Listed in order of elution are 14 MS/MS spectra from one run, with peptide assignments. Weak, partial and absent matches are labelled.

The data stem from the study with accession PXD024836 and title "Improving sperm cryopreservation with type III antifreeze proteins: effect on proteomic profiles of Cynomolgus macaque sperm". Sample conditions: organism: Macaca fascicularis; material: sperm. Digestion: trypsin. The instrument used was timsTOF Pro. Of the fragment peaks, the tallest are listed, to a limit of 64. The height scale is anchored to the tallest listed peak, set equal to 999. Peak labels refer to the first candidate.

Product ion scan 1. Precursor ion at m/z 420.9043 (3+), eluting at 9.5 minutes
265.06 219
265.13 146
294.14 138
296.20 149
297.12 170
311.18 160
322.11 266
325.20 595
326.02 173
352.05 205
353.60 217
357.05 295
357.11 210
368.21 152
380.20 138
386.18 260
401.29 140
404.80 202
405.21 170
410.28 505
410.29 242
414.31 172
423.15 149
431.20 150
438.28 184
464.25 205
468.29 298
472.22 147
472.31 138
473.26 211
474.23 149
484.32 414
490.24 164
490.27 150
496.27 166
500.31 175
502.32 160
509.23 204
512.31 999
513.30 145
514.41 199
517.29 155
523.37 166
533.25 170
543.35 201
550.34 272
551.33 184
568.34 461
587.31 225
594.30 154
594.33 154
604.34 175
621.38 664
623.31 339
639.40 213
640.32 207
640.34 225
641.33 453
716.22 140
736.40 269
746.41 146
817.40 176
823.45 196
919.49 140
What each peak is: 401.29 (y3); 484.32 (y4); 621.38 (y5); 736.40 (y6); 823.45 (y7); 517.29 (y9++); 325.20 (b3); 438.28 (b4); 640.34 (b6); 604.34 (y5-NH3); 919.49 (y8-NH3); 623.31 (b6-NH3); 380.20 (b7-H2O++)
Sequences that fit:
- RAPISDHT[-18.0106]LLR - 0.90
PTMs: dehydration on T8
Calculated mass: 1259.7099 Da
Backbone bonds with an ion: 7 of 10
Neutral mass: 1259.691 Da

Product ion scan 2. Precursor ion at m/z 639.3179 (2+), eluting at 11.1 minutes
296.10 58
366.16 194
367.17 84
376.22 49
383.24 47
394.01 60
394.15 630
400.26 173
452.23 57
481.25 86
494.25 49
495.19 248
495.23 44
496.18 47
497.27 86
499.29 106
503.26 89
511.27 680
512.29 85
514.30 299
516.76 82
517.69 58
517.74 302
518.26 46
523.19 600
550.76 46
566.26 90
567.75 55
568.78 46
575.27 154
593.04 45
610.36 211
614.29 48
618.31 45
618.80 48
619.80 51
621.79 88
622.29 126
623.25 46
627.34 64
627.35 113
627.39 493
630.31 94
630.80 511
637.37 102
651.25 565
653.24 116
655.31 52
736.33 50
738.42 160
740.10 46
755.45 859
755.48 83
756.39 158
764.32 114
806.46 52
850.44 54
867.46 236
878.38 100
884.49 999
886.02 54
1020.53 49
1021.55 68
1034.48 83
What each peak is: 400.26 (y3); 514.30 (y4); 627.39 (y5); 755.45 (y6); 884.49 (y7); 1021.55 (y8); 511.27 (y8++); 394.15 (b3); 523.19 (b4); 651.25 (b5); 764.32 (b6); 878.38 (b7); 1034.48 (b8); 517.74 (b8++); 566.26 (b9++); 383.24 (y3-NH3); 497.27 (y4-NH3); 610.36 (y5-NH3); 738.42 (y6-NH3); 867.46 (y7-NH3); 366.16 (a3); 623.25 (a5); 630.31 (precursor-H2O++); 630.80 (precursor-NH3++); 512.29 (internal QLNR)
Sequences that fit:
- C[+39.9949]IHEQLNRPK - 0.75
Neutral mass: 1276.621 Da

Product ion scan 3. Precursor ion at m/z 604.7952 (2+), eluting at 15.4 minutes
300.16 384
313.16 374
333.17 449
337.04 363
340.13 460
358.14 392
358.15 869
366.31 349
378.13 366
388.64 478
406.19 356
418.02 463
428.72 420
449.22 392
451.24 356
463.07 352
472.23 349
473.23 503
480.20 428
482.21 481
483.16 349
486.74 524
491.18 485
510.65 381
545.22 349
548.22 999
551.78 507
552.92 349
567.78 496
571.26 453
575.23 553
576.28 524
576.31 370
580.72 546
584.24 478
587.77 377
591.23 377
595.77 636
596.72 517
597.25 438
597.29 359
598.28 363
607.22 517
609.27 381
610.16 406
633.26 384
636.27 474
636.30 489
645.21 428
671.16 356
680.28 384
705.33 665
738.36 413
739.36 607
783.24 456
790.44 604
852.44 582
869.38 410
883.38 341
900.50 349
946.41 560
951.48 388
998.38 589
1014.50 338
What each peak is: 333.17 (y3); 738.36 (y6); 1014.50 (y8); 576.28 (y9++); 358.14 (b3); 567.78 (y9-NH3++); 340.13 (b3-H2O)
Sequences that fit:
- GHYIYLEADK - 0.80
Neutral mass: 1207.576 Da

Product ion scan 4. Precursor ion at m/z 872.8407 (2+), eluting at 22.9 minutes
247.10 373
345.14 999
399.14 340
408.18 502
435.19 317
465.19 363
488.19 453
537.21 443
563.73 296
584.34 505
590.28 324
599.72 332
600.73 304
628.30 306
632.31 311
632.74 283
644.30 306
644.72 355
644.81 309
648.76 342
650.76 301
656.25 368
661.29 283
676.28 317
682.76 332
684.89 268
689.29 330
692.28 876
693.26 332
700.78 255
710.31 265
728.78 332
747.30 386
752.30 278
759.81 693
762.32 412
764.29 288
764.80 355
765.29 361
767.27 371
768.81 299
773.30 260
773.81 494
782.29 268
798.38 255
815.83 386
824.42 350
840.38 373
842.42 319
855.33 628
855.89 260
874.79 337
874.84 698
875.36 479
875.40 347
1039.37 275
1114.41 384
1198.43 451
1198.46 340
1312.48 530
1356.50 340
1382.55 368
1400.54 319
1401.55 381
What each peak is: 345.14 (y2); 762.32 (y6); 1198.46 (b10); 1400.54 (b12); 700.78 (b12++); 1382.55 (b12-H2O); 692.28 (b12-NH3++); 773.30 (b13-H2O++); 773.81 (b13-NH3++); 1401.55 (b12 iso1)
Sequences that fit:
- AC[+57.0215]LPDEHC[+57.0215]QSTTYY - 0.30
Neutral mass: 1743.667 Da

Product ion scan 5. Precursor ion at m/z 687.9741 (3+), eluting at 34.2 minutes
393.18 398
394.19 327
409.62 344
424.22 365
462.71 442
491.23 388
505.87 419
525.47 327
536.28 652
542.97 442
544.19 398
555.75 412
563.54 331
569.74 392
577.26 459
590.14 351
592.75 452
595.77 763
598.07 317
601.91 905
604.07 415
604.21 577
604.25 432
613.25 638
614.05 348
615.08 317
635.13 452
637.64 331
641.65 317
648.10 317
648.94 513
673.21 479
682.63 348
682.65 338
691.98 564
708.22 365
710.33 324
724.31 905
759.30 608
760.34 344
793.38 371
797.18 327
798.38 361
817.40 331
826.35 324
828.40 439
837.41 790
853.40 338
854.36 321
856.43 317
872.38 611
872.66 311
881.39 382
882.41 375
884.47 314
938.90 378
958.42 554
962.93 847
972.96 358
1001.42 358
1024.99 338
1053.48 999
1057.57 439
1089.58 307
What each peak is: 577.26 (y5); 724.31 (y6); 837.41 (y7); 1053.48 (y9); 595.77 (y10++); 881.39 (y15++); 962.93 (y16++); 759.30 (b6); 872.38 (b7); 569.74 (b9++); 613.25 (b10++); 604.25 (b10-H2O++)
Sequences that fit:
- HYNEQSLHESLFGEESR - 0.90
PTMs: none
Calculated mass: 2060.9188 Da
Backbone bonds with an ion: 9 of 16
Neutral mass: 2060.900 Da
Termini: one end was not made by the enzyme

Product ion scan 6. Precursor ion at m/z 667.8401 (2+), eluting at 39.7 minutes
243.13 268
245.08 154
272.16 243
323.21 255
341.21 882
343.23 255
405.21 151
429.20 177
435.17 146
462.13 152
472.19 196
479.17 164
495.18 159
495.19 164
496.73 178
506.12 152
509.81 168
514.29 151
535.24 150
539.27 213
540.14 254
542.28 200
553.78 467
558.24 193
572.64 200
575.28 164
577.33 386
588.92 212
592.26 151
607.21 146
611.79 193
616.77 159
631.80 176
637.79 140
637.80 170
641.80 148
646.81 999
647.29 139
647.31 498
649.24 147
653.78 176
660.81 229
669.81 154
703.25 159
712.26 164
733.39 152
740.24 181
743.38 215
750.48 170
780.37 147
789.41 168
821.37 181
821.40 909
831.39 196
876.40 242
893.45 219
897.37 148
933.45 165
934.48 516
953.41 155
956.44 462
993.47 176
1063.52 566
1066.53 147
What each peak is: 343.23 (y3); 577.33 (y5); 821.40 (y7); 934.48 (y8); 1063.52 (y9); 272.16 (b3); 514.29 (b5)
Sequences that fit:
- SALELDEAYVPK - 0.70
Neutral mass: 1333.666 Da

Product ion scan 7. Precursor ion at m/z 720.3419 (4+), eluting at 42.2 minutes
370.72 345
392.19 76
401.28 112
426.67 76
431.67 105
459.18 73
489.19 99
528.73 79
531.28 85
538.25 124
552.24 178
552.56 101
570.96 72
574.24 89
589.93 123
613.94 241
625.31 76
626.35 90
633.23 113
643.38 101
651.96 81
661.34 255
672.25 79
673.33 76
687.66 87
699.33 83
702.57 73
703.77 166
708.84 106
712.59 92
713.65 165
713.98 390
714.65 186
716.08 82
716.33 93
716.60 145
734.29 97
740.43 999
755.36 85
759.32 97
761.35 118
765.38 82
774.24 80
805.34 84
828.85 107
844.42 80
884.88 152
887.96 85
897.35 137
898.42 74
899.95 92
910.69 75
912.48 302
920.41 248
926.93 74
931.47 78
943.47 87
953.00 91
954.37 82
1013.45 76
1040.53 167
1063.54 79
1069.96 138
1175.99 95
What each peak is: 401.28 (y3); 643.38 (y5); 740.43 (y6); 370.72 (y6++); 912.48 (y8); 1040.53 (y9); 661.34 (y18+++); 633.23 (b5); 734.29 (b6); 897.35 (b7); 759.32 (b13++); 552.24 (b14+++); 589.93 (b15+++); 1069.96 (b19++); 713.65 (b19+++); 626.35 (y5-NH3); 716.08 (precursor-NH3++++); 713.98 (b19+++ iso1)
Sequences that fit:
- STC[+57.0215]HFTYPASHDLHLAQGDPNQLLR - 0.90
PTMs: carbamidomethylation on C3
Calculated mass: 2877.3617 Da
Backbone bonds with an ion: 11 of 24
Neutral mass: 2877.338 Da
Termini: one end was not made by the enzyme

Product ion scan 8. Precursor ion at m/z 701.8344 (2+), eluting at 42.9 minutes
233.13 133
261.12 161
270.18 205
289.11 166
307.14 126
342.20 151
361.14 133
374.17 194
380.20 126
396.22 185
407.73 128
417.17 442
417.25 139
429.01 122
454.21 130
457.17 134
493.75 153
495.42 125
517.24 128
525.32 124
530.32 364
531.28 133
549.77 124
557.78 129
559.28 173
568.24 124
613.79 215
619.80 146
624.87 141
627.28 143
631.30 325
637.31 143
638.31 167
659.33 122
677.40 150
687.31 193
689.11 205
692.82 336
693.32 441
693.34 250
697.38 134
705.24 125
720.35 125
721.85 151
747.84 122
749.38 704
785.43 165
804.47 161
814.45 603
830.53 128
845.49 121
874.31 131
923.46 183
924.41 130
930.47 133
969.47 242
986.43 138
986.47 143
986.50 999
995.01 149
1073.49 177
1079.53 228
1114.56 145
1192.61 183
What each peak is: 417.25 (y3); 530.32 (y4); 677.40 (y5); 814.45 (y6); 407.73 (y6++); 986.50 (y8); 493.75 (y8++); 417.17 (b3); 986.43 (b8); 969.47 (y8-NH3); 457.17 (b4-NH3); 692.82 (precursor-H2O++); 693.32 (precursor-NH3++)
Sequences that fit:
- [+26.0157]-EFNGDHFLLER - 0.70
Neutral mass: 1401.654 Da

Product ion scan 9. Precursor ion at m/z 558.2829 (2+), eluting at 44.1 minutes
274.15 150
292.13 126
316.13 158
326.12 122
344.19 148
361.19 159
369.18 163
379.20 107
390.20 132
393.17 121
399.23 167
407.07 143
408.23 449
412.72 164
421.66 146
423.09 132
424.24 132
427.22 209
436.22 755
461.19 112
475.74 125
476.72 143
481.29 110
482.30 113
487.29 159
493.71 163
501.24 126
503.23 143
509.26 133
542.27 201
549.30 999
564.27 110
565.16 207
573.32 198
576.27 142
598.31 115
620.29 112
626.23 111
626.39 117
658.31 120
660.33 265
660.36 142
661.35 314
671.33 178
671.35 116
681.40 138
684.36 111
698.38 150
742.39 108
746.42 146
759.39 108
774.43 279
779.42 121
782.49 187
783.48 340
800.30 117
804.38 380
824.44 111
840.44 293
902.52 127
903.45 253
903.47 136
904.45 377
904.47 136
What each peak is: 292.13 (y2); 542.27 (y4); 840.44 (y7); 824.44 (b7); 316.13 (b3-NH3)
Sequences that fit:
- FQGLQHLLC[+57.0215] - 0.35
Neutral mass: 1114.551 Da

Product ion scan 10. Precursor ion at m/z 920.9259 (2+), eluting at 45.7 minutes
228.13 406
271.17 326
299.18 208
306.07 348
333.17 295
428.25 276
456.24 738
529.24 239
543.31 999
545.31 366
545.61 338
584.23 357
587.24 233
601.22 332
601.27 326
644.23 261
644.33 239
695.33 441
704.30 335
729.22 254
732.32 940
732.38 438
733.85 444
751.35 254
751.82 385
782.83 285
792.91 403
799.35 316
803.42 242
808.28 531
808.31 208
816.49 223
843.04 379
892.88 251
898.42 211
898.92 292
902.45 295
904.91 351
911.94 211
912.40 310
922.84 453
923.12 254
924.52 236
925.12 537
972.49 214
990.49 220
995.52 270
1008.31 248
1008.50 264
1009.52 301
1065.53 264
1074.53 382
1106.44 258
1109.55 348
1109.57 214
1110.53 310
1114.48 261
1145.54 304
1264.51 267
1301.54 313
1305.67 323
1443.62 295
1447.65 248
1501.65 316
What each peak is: 732.32 (y6); 1106.44 (y10); 1443.62 (y13); 299.18 (b3); 1008.50 (b10); 1109.57 (b11); 1305.67 (b13); 990.49 (b10-H2O); 644.33 (b13-H2O++); 271.17 (a3); 911.94 (precursor-H2O++)
Sequences that fit:
- NALVSHLDGTTPVC[+57.0215]EDI - 0.65
Neutral mass: 1839.837 Da

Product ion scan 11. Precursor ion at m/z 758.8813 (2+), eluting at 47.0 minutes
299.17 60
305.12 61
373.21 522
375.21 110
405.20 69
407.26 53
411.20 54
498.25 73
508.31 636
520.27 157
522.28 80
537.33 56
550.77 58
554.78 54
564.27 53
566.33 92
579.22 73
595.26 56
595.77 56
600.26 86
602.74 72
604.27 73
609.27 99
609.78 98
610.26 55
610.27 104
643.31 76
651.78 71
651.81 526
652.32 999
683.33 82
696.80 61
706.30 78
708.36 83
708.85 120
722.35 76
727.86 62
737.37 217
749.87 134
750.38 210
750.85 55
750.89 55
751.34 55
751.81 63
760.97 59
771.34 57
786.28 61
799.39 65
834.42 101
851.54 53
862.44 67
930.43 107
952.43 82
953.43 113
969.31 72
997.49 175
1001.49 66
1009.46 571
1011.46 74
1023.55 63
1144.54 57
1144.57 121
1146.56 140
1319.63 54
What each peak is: no ion series assigned
Sequences that fit: unidentified
Neutral mass: 1515.748 Da

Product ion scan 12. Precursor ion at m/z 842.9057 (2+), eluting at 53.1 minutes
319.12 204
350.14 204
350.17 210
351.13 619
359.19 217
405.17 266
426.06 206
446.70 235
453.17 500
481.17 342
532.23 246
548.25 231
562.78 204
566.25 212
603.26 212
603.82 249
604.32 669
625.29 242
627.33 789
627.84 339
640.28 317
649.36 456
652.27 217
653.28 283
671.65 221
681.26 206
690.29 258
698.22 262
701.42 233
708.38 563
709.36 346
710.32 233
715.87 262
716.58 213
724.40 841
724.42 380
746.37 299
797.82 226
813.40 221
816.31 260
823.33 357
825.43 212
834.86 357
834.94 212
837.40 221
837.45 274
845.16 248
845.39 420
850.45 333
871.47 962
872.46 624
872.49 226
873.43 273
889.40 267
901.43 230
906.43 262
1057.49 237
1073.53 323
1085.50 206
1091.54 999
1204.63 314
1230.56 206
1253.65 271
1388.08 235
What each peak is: 724.42 (y6); 871.47 (y7); 1091.54 (y9); 1204.63 (y10); 350.14 (b3); 481.17 (b4); 1073.53 (y9-H2O); 453.17 (a4)
Sequences that fit:
- FSN[+0.9840]MLGYFPTTIHR - 0.45
Neutral mass: 1683.797 Da

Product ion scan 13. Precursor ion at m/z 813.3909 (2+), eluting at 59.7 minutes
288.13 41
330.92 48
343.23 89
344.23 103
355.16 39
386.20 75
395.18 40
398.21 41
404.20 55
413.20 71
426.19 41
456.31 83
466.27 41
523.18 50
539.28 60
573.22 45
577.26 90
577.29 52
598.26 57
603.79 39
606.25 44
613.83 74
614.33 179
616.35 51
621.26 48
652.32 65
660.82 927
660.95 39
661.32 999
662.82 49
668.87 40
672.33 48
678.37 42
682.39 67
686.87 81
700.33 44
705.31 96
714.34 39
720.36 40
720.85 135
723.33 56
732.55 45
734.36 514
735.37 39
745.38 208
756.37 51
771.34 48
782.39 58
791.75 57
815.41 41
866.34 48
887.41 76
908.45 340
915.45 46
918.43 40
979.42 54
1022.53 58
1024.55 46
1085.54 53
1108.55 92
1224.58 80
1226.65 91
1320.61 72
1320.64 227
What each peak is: 343.23 (y3); 456.31 (y4); 616.35 (y5); 745.38 (y6); 908.45 (y7); 1108.55 (y9); 1320.64 (y11); 660.82 (y11++); 734.36 (y12++); 652.32 (y11-NH3++); 288.13 (b3-H2O); 700.33 (b7-H2O); 413.20 (internal PDSL); 705.31 (internal PDSLYE); 661.32 (y11++ iso1)
Sequences that fit:
- SAFPDSLYEC[+57.0215]LPVK - 0.99
PTMs: carbamidomethylation on C10
Calculated mass: 1624.7807 Da
Backbone bonds with an ion: 8 of 13
Neutral mass: 1624.767 Da
Termini: one end was not made by the enzyme

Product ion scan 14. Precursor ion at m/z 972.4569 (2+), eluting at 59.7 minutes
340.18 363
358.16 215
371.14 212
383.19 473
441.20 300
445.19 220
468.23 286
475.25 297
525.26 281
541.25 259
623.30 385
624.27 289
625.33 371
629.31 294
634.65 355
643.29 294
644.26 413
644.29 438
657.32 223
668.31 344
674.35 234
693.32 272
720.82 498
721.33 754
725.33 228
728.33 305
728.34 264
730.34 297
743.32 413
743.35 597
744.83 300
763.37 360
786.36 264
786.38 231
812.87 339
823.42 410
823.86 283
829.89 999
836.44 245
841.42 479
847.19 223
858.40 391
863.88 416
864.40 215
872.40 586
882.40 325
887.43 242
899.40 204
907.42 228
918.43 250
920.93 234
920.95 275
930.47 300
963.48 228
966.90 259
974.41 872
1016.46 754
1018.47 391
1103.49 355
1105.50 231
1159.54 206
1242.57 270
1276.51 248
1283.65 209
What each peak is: no ion series assigned
Sequences that fit: unknown
Neutral mass: 1942.899 Da